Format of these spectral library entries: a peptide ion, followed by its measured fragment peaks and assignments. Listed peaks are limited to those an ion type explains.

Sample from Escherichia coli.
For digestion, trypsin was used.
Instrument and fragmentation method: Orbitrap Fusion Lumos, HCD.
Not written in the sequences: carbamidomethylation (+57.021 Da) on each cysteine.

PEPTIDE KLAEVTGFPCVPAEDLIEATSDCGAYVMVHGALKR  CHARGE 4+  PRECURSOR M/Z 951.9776
175.119; 6.8% = y1
258.092; 8.2% = int PC
298.141; 8.8% = int PAE
357.160; 11.0% = int PCV
413.168; 24.9% = int PAED
526.253; 9.4% = int PAEDL
541.337; 8.2% = b5
544.359; 7.4% = y5
552.284; 11.0% = b10++
601.818; 14.7% = b11++
639.337; 6.1% = int PAEDLI
681.418; 11.2% = y6
699.406; 5.6% = b7
731.378; 7.9% = y13++
731.880; 8.8% = y13++ 13C
780.487; 6.6% = y7
788.893; 17.4% = y14++
807.899; 15.2% = b15++
832.409; 30.4% = y15++
846.475; 69.3% = b8
864.441; 21.4% = b16++
868.428; 51.6% = y24+++
882.933; 56.1% = y16++
911.527; 11.6% = y8
918.451; 48.0% = y17++
920.982; 17.3% = b17++
947.475; 8.7% = precursor-H2O++++
947.727; 16.2% = precursor-NH3++++
947.977; 19.6% = precursor-NH3++++ 13C
973.968; 11.9% = y18-H2O++
982.973; 97.0% = y18++
985.504; 14.6% = b18++
987.146; 21.0% = y27+++
1010.597; 8.1% = y9
1021.023; 9.1% = b19++
1021.523; 12.9% = b19++ 13C
1039.516; 48.3% = y19++
1071.546; 5.1% = b20++
1072.047; 10.8% = b20++ 13C
1096.057; 10.1% = y20++
1103.560; 19.7% = b10
1153.571; 13.1% = y21++
1173.659; 8.1% = y10
1202.627; 85.7% = b11
1218.092; 9.0% = y22++
1253.611; 6.7% = y23++
1293.131; 7.5% = y24-H2O++
1301.717; 5.3% = y12
1302.137; 100.0% = y24++
1351.672; 5.0% = y25++
Estimated probability: 99%

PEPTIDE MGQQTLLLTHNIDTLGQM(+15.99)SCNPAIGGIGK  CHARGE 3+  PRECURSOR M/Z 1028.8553
186.088; 9.6% = int GQ
204.135; 40.8% = y2
317.129; 7.8% = b3
374.241; 16.0% = y4
431.263; 100.0% = y5
445.189; 7.2% = b4
544.347; 22.3% = y6
641.311; 7.3% = b6-H2O
675.866; 11.9% = b12++
712.438; 54.8% = y8
733.380; 12.0% = b13++
774.898; 19.5% = b14-H2O++
783.904; 23.5% = b14++
826.482; 28.7% = y9
831.440; 24.1% = b15-H2O++
840.445; 24.7% = b15++
868.957; 11.8% = b16++
869.457; 13.8% = b16++ 13C
924.480; 21.6% = b17-NH3++
932.986; 30.6% = b17++
933.487; 44.5% = b17++ 13C
1022.849; 40.6% = precursor-H2O+++
1121.035; 9.0% = b20-H2O++
1157.079; 8.7% = y22++
1187.062; 23.1% = b21++
1213.620; 18.6% = y23++
1237.637; 7.7% = b11
1312.176; 6.6% = y25-NH3++
1330.620; 9.7% = y13-H2O
1347.645; 14.7% = b25-NH3++
1350.723; 11.2% = b12
1387.645; 8.3% = y14-H2O
1465.753; 15.2% = b13
1566.799; 10.6% = b14
1679.882; 16.7% = b15
1736.907; 13.2% = b16
Estimated probability: 99%